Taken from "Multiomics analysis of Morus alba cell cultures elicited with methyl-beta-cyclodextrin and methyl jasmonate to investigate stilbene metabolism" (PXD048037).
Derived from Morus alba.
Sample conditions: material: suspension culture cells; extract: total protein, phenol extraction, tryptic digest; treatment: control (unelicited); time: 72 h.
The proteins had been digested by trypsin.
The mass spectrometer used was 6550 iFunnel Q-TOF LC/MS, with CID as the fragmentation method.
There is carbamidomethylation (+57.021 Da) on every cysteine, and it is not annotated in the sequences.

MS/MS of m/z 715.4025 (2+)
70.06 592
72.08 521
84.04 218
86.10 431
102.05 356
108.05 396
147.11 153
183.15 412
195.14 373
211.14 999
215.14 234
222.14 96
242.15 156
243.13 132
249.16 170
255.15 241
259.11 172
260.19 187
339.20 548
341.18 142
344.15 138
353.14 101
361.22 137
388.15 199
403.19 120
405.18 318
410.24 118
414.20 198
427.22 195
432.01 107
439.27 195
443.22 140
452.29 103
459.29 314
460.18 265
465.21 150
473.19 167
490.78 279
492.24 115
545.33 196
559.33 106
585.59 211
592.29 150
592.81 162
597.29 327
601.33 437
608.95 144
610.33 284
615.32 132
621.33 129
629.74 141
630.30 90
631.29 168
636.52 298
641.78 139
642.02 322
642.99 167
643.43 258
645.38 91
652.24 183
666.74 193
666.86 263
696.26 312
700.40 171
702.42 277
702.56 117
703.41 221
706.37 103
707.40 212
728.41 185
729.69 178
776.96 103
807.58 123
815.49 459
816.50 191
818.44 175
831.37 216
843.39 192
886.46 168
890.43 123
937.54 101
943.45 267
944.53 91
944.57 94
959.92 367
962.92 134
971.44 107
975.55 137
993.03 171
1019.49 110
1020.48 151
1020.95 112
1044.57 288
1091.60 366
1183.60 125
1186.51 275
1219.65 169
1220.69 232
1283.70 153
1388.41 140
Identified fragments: {"y1 +K": 147.11, "y2 +I": 260.19, "y6": 645.38, "y7 +G": 702.42, "y8 +L": 815.49, "y9 +E": 944.53, "y10 +F": 1091.60, "y11 +Q": 1219.65, "y11++": 610.33, "y12++ +I": 666.86, "b2 +PI": 211.14, "b3 +Q": 339.20, "b5 +FE": 615.32, "b6 +L": 728.41, "b8 +GT": 886.46, "b12": 1283.70, "y11-H2O++": 601.33, "b5-H2O": 597.29, "a2": 183.15, "a6": 700.40, "internal QFE": 405.18, "immonium P": 70.06, "immonium V": 72.08, "immonium E-H2O": 84.04, "immonium L/I": 86.10}
Peptide call: PIQFELGTGQVIK, 0.99
Mods: none
Calculated mass: 1428.7977 Da
Precursor error: -5.0 ppm
Share of listed intensity explained: 37%
Source protein: peptidylprolyl isomerase (L484_015820, W9RP68)
Peptide ends: one end was not made by the enzyme